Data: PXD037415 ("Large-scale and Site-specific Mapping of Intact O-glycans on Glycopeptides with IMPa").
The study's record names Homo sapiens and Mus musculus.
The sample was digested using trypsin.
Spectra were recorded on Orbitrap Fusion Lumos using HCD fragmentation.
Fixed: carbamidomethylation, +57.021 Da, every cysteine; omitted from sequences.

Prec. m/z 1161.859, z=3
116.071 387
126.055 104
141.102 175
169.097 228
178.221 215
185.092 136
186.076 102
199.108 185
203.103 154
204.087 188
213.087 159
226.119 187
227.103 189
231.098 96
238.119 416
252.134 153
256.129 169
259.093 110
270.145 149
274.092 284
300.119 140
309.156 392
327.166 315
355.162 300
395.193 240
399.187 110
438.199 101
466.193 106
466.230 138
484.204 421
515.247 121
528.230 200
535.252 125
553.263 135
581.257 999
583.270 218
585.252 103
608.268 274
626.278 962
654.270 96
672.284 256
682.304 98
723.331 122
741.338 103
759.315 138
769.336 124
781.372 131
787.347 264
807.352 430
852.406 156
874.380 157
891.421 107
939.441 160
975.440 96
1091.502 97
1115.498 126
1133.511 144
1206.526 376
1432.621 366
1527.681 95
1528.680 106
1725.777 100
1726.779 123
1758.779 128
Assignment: none found
Measured neutral mass: 3482.555 Da